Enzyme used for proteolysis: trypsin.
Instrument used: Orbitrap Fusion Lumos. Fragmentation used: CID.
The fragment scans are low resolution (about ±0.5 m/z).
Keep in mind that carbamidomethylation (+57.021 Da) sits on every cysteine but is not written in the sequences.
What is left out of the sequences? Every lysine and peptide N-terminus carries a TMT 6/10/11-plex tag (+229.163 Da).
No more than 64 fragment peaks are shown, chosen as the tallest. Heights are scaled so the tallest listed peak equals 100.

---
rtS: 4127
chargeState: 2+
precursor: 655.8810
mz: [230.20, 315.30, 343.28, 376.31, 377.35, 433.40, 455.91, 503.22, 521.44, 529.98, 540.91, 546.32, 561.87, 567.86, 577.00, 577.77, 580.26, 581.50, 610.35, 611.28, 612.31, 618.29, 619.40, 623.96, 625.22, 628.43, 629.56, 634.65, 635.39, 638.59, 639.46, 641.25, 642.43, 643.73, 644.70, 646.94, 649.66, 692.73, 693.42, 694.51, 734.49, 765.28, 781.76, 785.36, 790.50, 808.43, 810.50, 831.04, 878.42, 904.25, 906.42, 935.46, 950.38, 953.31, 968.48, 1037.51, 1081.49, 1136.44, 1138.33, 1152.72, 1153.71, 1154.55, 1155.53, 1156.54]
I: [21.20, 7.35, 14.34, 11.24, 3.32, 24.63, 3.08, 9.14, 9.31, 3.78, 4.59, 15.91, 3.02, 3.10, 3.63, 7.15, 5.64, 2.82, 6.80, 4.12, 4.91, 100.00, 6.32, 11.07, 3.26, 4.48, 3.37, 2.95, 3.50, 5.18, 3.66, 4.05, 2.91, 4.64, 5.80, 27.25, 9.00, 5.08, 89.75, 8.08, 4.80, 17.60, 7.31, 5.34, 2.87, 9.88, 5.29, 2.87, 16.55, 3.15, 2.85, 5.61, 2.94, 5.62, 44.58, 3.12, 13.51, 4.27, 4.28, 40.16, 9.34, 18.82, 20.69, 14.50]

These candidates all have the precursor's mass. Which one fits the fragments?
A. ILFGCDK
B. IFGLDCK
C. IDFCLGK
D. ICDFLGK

ICDFLGK (D).

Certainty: 99%
Peak assignments: {"a1+": 315.30, "b1+": 343.28, "y1+": 376.31, "y1+ iso1": 377.35, "y2+": 433.40, "b2+": 503.22, "y3+": 546.32, "b3+": 618.29, "b3+ iso1": 619.40, "precursor-H2O++": 646.94, "y4+": 693.42, "y4+ iso1": 694.51, "b4+": 765.28, "y5-H2O+": 790.50, "y5+": 808.43, "b5+": 878.42, "b6+": 935.46, "y6-H2O+": 950.38, "y6+": 968.48}